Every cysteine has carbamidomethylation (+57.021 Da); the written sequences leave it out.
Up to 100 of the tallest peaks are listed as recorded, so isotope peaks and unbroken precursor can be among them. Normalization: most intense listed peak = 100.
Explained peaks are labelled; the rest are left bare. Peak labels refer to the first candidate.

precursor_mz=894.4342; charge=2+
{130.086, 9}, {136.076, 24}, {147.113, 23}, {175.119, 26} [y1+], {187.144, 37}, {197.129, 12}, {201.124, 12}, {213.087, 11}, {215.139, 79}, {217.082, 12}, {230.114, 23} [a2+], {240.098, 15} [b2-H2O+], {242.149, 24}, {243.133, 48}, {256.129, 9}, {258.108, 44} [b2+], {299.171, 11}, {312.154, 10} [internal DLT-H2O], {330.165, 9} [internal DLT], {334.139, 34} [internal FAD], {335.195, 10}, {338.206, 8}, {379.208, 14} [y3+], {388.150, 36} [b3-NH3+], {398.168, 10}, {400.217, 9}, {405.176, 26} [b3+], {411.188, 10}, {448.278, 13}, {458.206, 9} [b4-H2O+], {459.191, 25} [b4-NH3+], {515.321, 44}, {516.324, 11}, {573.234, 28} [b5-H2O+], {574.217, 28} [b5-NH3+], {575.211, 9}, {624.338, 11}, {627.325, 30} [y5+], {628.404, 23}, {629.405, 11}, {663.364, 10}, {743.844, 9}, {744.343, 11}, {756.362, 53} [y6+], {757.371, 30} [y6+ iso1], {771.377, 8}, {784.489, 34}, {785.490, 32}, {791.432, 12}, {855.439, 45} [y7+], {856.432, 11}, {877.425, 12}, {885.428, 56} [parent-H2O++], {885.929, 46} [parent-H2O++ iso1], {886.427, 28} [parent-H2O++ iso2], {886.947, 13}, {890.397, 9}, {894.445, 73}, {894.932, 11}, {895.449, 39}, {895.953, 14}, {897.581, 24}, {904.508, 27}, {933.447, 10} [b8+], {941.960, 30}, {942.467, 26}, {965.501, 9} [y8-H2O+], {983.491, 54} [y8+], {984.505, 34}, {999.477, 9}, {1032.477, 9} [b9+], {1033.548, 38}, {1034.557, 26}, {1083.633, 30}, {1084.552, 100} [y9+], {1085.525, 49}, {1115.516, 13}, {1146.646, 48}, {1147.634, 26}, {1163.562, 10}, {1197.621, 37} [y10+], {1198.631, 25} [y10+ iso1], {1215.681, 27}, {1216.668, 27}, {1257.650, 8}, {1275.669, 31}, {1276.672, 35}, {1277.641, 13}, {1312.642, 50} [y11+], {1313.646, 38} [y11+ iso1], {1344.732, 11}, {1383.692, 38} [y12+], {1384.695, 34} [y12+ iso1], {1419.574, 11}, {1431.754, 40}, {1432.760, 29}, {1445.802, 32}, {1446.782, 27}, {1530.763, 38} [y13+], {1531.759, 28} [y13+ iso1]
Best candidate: QEFADLTQVETFGFR [very strong]
PTMs: none | Molecular formula: C81H118N20O26 | Intensity explained: 43% | Protein: Mismatch repair endonuclease PMS2 (PMS2, P54278) | Species: Homo sapiens | Precursor neutral mass: 1786.854 Da | Residues the ladder does not order: Q1-E2, T11-F12, G13-F14

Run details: The biological source of the sample is Homo sapiens. Sample details: run type: fraction series; strain: Hep3B; material: cells; health: hepatocellular carcinoma; method: Q Exactive, data-dependent LC-MS/MS; fraction: fraction 8. Which fragmentation method? HCD.